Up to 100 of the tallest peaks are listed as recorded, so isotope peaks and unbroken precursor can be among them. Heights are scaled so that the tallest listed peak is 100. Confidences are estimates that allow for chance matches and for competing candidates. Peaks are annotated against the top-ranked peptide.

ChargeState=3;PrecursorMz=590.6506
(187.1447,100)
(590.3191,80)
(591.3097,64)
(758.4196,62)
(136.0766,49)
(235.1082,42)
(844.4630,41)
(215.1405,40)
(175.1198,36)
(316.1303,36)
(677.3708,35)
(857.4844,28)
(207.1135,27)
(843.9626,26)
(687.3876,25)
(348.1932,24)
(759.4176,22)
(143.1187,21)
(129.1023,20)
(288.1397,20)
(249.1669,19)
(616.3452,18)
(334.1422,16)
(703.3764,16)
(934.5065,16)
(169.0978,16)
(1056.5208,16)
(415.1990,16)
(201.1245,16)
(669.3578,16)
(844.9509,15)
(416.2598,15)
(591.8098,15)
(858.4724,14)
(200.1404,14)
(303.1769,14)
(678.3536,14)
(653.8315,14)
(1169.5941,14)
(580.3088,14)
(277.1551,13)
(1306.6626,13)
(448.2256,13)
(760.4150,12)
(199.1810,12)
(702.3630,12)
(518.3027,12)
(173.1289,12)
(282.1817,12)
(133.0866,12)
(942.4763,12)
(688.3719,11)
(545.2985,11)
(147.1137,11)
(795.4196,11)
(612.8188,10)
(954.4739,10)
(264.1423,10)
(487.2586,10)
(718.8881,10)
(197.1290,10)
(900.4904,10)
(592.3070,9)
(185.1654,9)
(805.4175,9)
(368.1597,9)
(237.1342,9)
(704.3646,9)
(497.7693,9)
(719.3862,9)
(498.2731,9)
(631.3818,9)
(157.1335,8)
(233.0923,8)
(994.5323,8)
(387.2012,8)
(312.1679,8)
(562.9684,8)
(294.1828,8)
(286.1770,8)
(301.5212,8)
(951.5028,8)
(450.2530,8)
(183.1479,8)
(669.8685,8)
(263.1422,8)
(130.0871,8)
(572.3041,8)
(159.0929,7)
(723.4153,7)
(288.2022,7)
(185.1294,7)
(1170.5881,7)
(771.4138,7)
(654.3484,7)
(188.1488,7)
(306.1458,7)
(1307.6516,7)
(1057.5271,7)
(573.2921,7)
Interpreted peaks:
758.42 → y8
175.12 → y1
316.13 → b3-H2O
857.48 → y9
687.39 → y7
759.42 → y8 13C
616.35 → y6
334.14 → b3
415.20 → b4-H2O
669.36 → y13++
416.26 → y4
303.18 → y3
448.23 → b8-H2O++
760.42 → y8 13C2
545.30 → y5
612.82 → y12++
718.89 → y14++
497.77 → y10++
719.39 → y14++ 13C
498.27 → y10++ 13C
233.09 → b2
994.53 → y10
306.15 → a3
Best candidate: (fo)-FGTVLTEHVAAAELGAR (confidence 90%)
Mods: formylation on the N-terminus; Calculated monoisotopic mass: 1768.9108 Da; From protein: 5-hydroxymethyl-dUMP N-hydrolase (DNPH1, O43598); Protein's organism: Homo sapiens; Observed mass: 1768.930 Da; Order not shown by the fragments: F1-G2, T6-E7, G15-A16

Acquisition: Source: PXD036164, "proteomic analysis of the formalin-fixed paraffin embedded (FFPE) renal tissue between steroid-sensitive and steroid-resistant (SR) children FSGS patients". This one is from Homo sapiens. FFPE sections deparaffinized (xylene, ethanol series), lysed/reduced/alkylated at 99°C, trypsin digested, C18 desalted; EASY-nLC 1200 C18 75 min gradient on Q Exactive HF-X, DDA, HCD. Recorded for this sample: material: kidney biopsy, formalin-fixed paraffin-embedded; clinical group: focal segmental glomerulosclerosis (children). For digestion, trypsin was used. These are HCD spectra.